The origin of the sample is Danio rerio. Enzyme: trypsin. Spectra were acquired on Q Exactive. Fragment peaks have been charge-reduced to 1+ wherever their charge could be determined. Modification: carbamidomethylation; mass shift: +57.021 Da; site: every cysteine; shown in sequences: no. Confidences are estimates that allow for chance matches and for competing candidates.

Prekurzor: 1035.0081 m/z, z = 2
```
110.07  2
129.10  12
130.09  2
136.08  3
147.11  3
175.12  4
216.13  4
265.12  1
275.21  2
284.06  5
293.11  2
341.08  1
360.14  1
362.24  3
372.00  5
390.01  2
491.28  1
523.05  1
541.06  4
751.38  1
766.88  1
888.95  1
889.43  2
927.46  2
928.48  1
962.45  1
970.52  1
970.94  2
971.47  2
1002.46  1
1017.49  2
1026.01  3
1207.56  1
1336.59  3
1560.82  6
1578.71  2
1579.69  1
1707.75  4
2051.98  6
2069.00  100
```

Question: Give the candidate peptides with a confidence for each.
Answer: YETDAIQRTEELEESKK (confidence 0.99)

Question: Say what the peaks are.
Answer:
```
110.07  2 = unknown
129.10  12 = y1-18
130.09  2 = y1-17
136.08  3 = Imm-Y
147.11  3 = y1
175.12  4 = unknown
216.13  4 = unknown
265.12  1 = a2
275.21  2 = y2
284.06  5 = unknown
293.11  2 = b2
341.08  1 = unknown
360.14  1 = unknown
362.24  3 = y3
372.00  5 = unknown
390.01  2 = unknown
491.28  1 = y4
523.05  1 = unknown
541.06  4 = unknown
751.38  1 = unknown
766.88  1 = unknown
888.95  1 = y15^2
889.43  2 = unknown
927.46  2 = unknown
928.48  1 = unknown
962.45  1 = unknown
970.52  1 = unknown
970.94  2 = unknown
971.47  2 = unknown
1002.46  1 = unknown
1017.49  2 = unknown
1026.01  3 = p-18^2
1207.56  1 = b10
1336.59  3 = b11
1560.82  6 = y13
1578.71  2 = b13
1579.69  1 = unknown
1707.75  4 = b14
2051.98  6 = unknown
2069.00  100 = p
```

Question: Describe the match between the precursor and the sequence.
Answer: The calculated m/z equals 1035.0053; accordingly, the error equals +2.7 ppm.

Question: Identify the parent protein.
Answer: Myosin heavy chain, fast skeletal muscle (zgc:66156, A0AB32TF38), residues 1378 to 1394; number of other genes with the same peptide: 9.

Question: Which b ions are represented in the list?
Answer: b2, b10, b11, b13 and b14.